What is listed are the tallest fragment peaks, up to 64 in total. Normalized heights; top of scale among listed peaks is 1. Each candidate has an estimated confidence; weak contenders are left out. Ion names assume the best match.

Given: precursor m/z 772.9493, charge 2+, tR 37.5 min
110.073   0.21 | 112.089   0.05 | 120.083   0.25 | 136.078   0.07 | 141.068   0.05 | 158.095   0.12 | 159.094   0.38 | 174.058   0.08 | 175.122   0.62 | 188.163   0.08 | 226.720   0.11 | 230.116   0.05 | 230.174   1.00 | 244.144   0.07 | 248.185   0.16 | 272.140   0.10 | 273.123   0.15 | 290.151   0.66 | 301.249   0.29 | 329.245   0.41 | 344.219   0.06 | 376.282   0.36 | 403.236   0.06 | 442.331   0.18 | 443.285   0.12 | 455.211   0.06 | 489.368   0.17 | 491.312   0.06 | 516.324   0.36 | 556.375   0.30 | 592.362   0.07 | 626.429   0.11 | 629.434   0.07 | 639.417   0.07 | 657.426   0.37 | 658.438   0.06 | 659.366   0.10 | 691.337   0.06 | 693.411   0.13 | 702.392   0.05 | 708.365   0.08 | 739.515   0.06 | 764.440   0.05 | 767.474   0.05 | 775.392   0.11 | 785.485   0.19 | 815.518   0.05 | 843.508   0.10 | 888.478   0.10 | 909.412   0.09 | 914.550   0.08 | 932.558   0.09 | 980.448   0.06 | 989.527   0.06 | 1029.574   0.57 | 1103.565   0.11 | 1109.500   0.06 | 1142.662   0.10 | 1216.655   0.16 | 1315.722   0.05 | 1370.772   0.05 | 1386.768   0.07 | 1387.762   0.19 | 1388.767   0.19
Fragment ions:
y_1 +R	175.122
y_2 +N(+0.98)	290.151
y_3 +I	403.236
y_4 +I	516.324
y_6 +AD	702.392
y_7 +W	888.478
y_8 +T	989.527
y_9 +N	1103.565
y_10 +I	1216.655
b_1 +(+229.16)-V	329.245
b_2 +I	442.331
b_3 +N	556.375
b_4 +T	657.426
b_5 +W	843.508
b_6 +A	914.550
b_7 +D	1029.574
b_8 +I	1142.662
b_10 +IN(+0.98)	1370.772
y_1-NH3	158.095
y_2-H2O	272.140
y_2-NH3	273.123
b_4-H2O	639.417
a_1	301.249
a_4	629.434
a_5	815.518
precursor-NH3(2+)	764.440
Imm-R-NH3	112.089
Imm-W	159.094
intact tag	230.174
b_4 isotope	658.438
Proposed sequence: (+229.16)-VINTWADIIN(+0.98)R
Est. probability: 99%
Close rivals: -
Mods: a TMT 6/10/11-plex tag on the N-terminus and deamidation on N10
Calculated monoisotopic mass: 1543.8561 Da
Mass error: +18.1 ppm
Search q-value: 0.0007
Source protein: Photosystem II protein D1 (psbA, P83755)
Location: 313-323
Precursor neutral mass: 1543.884 Da
Order taken from the database: none

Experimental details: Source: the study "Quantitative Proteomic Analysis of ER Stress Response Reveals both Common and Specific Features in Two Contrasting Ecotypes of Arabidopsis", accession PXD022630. Organism: Arabidopsis thaliana. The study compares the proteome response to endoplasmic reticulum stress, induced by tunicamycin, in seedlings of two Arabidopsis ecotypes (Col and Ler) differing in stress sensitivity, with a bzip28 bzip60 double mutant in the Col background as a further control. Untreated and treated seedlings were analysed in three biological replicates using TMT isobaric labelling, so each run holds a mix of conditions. Recorded for this sample: material: whole seedlings. The digestion used trypsin. Run on Q Exactive, fragmented with HCD.